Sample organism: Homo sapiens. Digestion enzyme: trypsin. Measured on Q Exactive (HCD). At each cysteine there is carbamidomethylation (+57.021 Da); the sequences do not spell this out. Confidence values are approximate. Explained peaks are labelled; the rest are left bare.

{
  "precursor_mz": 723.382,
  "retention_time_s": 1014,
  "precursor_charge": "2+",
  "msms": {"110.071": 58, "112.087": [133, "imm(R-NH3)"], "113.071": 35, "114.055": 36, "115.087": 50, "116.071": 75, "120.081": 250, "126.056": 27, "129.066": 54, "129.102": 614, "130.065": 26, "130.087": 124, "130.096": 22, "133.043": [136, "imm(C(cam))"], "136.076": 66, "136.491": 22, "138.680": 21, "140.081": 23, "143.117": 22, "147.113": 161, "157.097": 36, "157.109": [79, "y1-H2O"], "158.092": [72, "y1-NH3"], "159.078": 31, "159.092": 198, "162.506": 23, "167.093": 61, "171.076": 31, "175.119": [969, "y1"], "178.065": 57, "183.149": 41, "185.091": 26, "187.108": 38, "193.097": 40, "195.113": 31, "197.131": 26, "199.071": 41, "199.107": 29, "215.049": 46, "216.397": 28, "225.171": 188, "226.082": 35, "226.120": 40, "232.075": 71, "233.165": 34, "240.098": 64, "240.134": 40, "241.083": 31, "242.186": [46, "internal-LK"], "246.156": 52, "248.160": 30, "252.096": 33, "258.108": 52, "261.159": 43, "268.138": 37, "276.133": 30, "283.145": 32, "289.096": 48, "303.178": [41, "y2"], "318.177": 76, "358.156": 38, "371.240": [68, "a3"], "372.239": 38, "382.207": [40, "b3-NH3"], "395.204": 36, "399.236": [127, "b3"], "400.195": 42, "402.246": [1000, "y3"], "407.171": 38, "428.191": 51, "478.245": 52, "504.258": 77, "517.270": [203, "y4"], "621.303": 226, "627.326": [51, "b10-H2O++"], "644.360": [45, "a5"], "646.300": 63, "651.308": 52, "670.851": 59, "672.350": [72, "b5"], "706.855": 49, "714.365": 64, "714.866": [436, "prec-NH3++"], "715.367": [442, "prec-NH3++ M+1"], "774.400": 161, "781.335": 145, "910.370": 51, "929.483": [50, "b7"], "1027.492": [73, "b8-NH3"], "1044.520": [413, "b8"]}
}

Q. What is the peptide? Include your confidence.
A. {"RLECLKEDVQR": "99%"}

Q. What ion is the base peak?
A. m/z 402.246: y3, the last 3 residues (VQR), charge 1+.

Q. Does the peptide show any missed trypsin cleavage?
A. 2 found, after R1 and K6.

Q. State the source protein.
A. Cell division cycle 5-like protein (CDC5L, Q99459), residues 766 to 776.

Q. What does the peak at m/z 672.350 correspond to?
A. The annotation at m/z 672.350 is b5, which stands for the first 5 residues (RLECL), charge 1+.